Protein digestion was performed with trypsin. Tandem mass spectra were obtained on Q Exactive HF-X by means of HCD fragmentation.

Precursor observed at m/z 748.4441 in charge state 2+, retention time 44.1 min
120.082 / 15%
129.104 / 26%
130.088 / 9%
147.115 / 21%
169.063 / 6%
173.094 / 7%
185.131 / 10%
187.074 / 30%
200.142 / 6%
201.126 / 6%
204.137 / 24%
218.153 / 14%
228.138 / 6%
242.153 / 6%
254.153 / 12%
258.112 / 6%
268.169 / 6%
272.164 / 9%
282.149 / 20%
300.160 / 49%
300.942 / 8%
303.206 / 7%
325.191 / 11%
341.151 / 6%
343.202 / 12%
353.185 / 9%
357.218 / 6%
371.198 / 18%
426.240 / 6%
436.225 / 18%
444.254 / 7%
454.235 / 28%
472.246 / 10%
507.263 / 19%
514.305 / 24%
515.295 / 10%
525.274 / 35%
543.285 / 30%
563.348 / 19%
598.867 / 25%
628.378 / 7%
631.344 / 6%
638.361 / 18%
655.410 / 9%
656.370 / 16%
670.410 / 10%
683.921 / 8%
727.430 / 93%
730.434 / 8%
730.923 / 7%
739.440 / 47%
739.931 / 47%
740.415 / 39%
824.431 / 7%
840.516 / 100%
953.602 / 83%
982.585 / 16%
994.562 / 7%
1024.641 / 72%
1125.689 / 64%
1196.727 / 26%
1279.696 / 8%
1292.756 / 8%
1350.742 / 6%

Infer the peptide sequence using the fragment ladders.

The 2+ precursor at m/z 748.4441 corresponds to a neutral mass of 1494.874 Da.

y ladder, starting at 19.018 for water plus a proton, read from the C-terminus:
y1 147.115: +128.097 = K
y2 204.137: +57.022 = G
y3 303.206: +99.069 = V
y5 514.305: +211.099 = a gap that may be N + P (this step gives no order)
y6 670.410: +156.105 = R
y7 727.430: +57.020 = G
y8 840.516: +113.086 = L/I
y9 953.602: +113.086 = L/I
y10 1024.641: +71.039 = A
y11 1125.689: +101.048 = T
y12 1196.727: +71.038 = A
From: last y ion; to: whole peptide (MH+); difference: 299.15 = a gap that may be L/I + W (this step gives no order)

From a start of one proton (1.007), the b ions read from the N-terminal end:
b? 187.074: +186.067 = a gap that may be W, or A + D, or E + G (this step gives no order)
b? 300.160: +113.086 = L/I
b? 371.198: +71.038 = A
b? 472.246: +101.048 = T
b? 543.285: +71.039 = A
b? 656.370: +113.085 = L/I
b? 982.585: +326.215 = an open gap
b? 1292.756: +310.171 = an open gap
Final b -> MH+ less water: 185.11 = a gap that may be G + K (this step gives no order)

These steps get as far as {186.067}LATALLGR{211.099}VGK, leaving the gaps open. Any L could be I.

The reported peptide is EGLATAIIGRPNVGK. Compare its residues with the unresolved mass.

186.067 = EG (calculated 186.064)
211.099 = PN (calculated 211.096)
The peptide's calculated mass is 1494.852 Da.

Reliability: confident, 99%
Labelled peaks:
129.104 → y1-H2O
130.088 → y1-NH3
147.115 → y1
169.063 → b2-H2O
173.094 → int AT
185.131 → int LA
187.074 → b2
204.137 → y2
242.153 → int GLA
272.164 → a3
282.149 → b3-H2O
300.160 → b3
303.206 → y3
343.202 → a4
353.185 → b4-H2O
357.218 → int LATA
371.198 → b4
444.254 → a5
454.235 → b5-H2O
472.246 → b5
514.305 → y5
525.274 → b6-H2O
543.285 → b6
563.348 → y11++
598.867 → y12++
628.378 → a7
638.361 → b7-H2O
655.410 → y13++
656.370 → b7
670.410 → y6
683.921 → y14++
727.430 → y7
739.440 → p-H2O++
739.931 → p-NH3++
840.516 → y8
953.602 → y9
982.585 → b10
1024.641 → y10
1125.689 → y11
1196.727 → y12
1292.756 → b13